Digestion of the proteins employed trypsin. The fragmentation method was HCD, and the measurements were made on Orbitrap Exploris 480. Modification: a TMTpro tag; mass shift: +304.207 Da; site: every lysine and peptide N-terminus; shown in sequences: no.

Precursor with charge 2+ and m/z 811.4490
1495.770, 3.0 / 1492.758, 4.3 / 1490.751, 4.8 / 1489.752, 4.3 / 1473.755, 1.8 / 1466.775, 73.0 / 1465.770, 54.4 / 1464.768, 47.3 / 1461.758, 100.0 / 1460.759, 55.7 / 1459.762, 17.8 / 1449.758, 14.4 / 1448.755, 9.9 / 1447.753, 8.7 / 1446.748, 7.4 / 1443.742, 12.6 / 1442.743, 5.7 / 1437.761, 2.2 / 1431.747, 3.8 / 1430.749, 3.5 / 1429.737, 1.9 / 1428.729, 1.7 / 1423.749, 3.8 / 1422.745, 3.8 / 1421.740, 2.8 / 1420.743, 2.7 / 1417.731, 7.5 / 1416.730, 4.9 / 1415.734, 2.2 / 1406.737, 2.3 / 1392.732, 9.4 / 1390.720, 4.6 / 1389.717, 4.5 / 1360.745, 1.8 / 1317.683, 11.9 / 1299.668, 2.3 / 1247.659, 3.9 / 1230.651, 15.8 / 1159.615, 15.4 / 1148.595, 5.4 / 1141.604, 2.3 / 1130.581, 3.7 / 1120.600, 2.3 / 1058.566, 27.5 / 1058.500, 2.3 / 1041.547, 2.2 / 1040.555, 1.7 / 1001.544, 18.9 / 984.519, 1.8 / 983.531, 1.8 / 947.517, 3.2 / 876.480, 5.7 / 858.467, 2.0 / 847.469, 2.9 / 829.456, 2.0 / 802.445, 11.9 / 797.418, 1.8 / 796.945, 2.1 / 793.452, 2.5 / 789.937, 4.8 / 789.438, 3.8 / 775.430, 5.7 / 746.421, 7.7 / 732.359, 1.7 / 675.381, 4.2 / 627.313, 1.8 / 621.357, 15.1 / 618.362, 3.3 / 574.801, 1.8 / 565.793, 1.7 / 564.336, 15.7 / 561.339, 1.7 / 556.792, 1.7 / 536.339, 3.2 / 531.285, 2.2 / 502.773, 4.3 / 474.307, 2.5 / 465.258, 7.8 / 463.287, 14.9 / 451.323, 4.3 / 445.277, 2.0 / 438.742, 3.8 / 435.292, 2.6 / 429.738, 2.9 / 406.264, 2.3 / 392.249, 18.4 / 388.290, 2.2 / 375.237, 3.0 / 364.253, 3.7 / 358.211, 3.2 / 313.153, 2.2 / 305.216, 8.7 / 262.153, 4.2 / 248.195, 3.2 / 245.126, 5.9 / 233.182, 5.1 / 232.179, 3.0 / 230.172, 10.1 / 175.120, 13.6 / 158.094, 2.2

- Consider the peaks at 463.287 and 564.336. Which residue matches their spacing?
  Difference 101.049, in line with threonine (T) (residue mass 101.048).

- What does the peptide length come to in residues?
  A total of 15 residues.

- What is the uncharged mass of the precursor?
  The value is 1620.883 Da, the product of (m/z − 1.00728) and 2.

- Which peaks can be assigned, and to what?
  y1 +R	175.120
y2 +S	262.153
y3 +I	375.237
y4 +V	474.307
y5 +S	561.339
y6 +G	618.362
y7 +G	675.381
y8 +A	746.421
y9 +T	847.469
y11 +PG	1001.544
y12 +G	1058.566
y13 +T	1159.615
y14 +A	1230.651
b1 +S	392.249
b2 +A	463.287
b3 +T	564.336
b4 +G	621.357
b6 +PG	775.430
b7 +T	876.480
b8 +A	947.517
b11 +GGS	1148.595
b12 +V	1247.659
b13 +I	1360.745
y1-NH3	158.094
y2-NH3	245.126
y3-NH3	358.211
y9-H2O	829.456
y11-H2O	983.531
y11-NH3	984.519
y12-H2O	1040.555
y12-NH3	1041.547
y13-H2O	1141.604
b2-H2O	445.277
b7-H2O	858.467
b11-H2O	1130.581
a1	364.253
a2	435.292
a3	536.339
a11	1120.600
precursor-H2O^2+	802.445
TGPG internal	313.153
intact tag	305.216

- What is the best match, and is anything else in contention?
  SATGPGTAGGSVISR, 0.99

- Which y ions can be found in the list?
  y1, y2, y3, y4, y5, y6, y7, y8, y9, y11, y12, y13 and y14.

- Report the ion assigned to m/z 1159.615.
  The ion y13 gives the peak at m/z 1159.615; it corresponds to the last 13 residues (TGPGTAGGSVISR), charge 1+.

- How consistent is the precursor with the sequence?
  m/z (calc) = 811.4451; error = +4.8 ppm.

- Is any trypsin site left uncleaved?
  No.